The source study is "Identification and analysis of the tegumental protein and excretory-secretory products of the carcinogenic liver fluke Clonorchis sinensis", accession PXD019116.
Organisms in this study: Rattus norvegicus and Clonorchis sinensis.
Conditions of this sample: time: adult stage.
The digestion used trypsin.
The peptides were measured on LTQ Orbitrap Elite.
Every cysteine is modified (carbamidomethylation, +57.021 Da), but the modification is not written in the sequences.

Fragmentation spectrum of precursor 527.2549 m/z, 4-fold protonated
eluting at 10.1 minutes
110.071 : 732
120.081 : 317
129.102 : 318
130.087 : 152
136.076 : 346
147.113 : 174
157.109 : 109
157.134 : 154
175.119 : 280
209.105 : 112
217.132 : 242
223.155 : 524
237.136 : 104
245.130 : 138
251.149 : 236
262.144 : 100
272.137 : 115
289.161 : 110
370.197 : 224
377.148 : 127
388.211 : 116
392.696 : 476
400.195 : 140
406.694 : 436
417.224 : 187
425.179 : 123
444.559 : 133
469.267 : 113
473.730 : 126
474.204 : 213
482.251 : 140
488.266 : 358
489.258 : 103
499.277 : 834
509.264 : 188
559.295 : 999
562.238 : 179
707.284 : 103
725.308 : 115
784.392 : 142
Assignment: HIHTEGHYPFNDVAAQNR
Confidence in the match: 0.99
Lower-ranked matches: none in contention
Modifications: none
Formula: C92H132N30O28
Calculated monoisotopic mass: 2104.9827 Da
Precursor error: +3.7 ppm
Share of listed intensity explained: 58%
Bond coverage: 9 of 17
Taxon: Clonorchis sinensis
Specificity: one end was not made by the enzyme
Order not fixed by the main ion series: H1-I2, E5-H7, Y8-V13
Identified fragments: {"Imm-H": 110.07, "Imm-F": 120.08, "Imm-Y": 136.08, "y1-H2O": 157.11, "y1": 175.12, "a2": 223.16, "b4(2+)": 245.13, "b2": 251.15, "y2-NH3": 272.14, "y2": 289.16, "b3-H2O": 370.20, "internal FND": 377.15, "b3": 388.21, "y3-NH3": 400.20, "b7(2+)": 406.69, "y3": 417.22, "internal HTEG": 425.18, "y4": 488.27, "b4": 489.26, "y5": 559.30}